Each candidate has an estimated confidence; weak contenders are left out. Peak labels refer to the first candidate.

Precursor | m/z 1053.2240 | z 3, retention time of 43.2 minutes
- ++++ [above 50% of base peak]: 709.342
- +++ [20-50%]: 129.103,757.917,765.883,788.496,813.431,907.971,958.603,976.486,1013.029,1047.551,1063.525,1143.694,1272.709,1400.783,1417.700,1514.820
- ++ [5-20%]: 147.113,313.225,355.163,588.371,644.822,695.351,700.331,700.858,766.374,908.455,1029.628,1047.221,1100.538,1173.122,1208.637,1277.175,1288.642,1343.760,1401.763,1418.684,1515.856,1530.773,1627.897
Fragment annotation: 147.113 y1, 588.371 y5, 788.496 y7, 958.603 y9, 1029.628 y10, 1143.694 y11, 1272.709 y12, 1343.760 y13, 1400.783 y14, 1514.820 y15, 757.917 y15^2+, 1627.897 y16, 1173.122 y22^2+, 1208.637 y23^2+, 1277.175 y24^2+, 813.431 b8, 976.486 b9, 1063.525 b10, 1288.642 b12, 644.822 b12^2+, 1417.700 b13, 709.342 b13^2+, 1530.773 b14, 765.883 b14^2+, 907.971 b17^2+, 1100.538 b21^2+, 129.103 y1-H2O, 313.225 y3-H2O, 700.331 b13-H2O^2+, 1047.221 precursor-H2O^3+, 1047.551 precursor-NH3^3+, 355.163 PQE internal
Suggested sequence: LGGIYTHAYSPQEILNGAENAGLSIKEALK
Match confidence: 99%
PTMs: none | Chemical formula: C141H225N37O45 | Monoisotopic mass: 3156.6455 Da | Precursor mass error: +1.5 ppm | Explained intensity: 84% | Backbone bonds with an ion: 18 of 29 | Source protein: 5-amino-6-(D-ribitylamino)uracil--L-tyrosine 4-hydroxyphenyl transferase 2 (cofH2, Q6M160) | Taxon: Methanococcus maripaludis | Observed mass: 3156.650 Da | Order not shown by the fragments: L1-T6, P11-Q12, G22-L23, S24-I25, K26-L29

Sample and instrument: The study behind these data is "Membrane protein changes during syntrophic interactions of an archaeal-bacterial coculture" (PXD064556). The study's record names Nitratidesulfovibrio vulgaris str. Hildenborough and Methanococcus maripaludis S2. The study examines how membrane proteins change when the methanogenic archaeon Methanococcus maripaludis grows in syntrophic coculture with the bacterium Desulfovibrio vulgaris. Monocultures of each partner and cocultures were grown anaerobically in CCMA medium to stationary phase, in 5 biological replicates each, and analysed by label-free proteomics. Sample conditions: treatment: monoculture; material: whole cells; medium: CCMA medium, anaerobic, 37 °C; time: stationary phase. The protease used was trypsin. The instrument in this experiment was Orbitrap Exploris 480; ions were fragmented by HCD.